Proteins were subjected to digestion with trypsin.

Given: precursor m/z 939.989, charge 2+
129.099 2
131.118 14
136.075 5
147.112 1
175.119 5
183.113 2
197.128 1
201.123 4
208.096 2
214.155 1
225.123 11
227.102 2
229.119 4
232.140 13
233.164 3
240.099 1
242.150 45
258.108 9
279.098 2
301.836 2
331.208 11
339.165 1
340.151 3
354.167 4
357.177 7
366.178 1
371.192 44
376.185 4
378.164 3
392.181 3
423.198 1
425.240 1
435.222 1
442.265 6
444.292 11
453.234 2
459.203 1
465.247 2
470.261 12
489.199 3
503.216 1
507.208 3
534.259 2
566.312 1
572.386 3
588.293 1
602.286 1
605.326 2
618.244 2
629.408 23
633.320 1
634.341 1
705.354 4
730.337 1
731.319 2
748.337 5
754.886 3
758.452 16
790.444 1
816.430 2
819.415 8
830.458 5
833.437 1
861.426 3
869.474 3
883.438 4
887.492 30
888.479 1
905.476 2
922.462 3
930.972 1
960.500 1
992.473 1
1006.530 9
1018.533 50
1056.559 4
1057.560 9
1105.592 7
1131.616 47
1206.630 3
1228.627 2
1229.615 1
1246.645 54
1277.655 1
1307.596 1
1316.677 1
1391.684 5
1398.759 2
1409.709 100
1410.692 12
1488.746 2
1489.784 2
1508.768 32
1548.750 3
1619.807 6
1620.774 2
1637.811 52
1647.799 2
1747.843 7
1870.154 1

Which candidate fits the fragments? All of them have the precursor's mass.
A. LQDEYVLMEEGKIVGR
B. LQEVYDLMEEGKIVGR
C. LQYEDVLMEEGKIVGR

B: LQEVYDLMEEGKIVGR.

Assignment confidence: confident
Marked peaks:
m/z 136.075: imm Y
m/z 175.119: y1
m/z 201.123: int(EV-CO)
m/z 214.155: a2
m/z 225.123: b2-NH3
m/z 229.119: int(EV)
m/z 232.140: y2
m/z 240.099: int(QE-H2O)
m/z 242.150: b2
m/z 258.108: int(QE)
m/z 279.098: int(YD)
m/z 331.208: y3
m/z 339.165: int(QEV-H2O)
m/z 354.167: b3-NH3
m/z 357.177: int(QEV)
m/z 371.192: b3
m/z 378.164: int(VYD)
m/z 392.181: int(EVY)
m/z 442.265: a4
m/z 444.292: y4
m/z 453.234: b4-NH3
m/z 470.261: b4
m/z 489.199: int(DLME)
m/z 503.216: int(LMEE)
m/z 507.208: int(EVYD)
m/z 566.312: y10++
m/z 572.386: y5
m/z 605.326: a5
m/z 629.408: y6
m/z 633.320: b5
m/z 705.354: y12++
m/z 730.337: b6-H2O
m/z 731.319: b6-NH3
m/z 754.886: y13++
m/z 758.452: y7
m/z 819.415: y14++
m/z 833.437: a7
m/z 861.426: b7
m/z 869.474: y8-H2O
m/z 883.438: y15++
m/z 887.492: y8
m/z 930.972: parent-H2O++
m/z 992.473: b8
m/z 1018.533: y9
m/z 1131.616: y10
m/z 1228.627: y11-H2O
m/z 1229.615: y11-NH3
m/z 1246.645: y11
m/z 1307.596: b11
m/z 1391.684: y12-H2O
m/z 1409.709: y12
m/z 1508.768: y13
m/z 1548.750: b13
m/z 1619.807: y14-H2O
m/z 1620.774: y14-NH3
m/z 1637.811: y14
m/z 1747.843: y15-H2O
Probably mixed in: IFDLADQRPATSPSGTTPEPVTIDASK (3+, m/z 938.81): y1 147.112, b3 376.185, y6 634.341, y8 830.458, y10 1056.559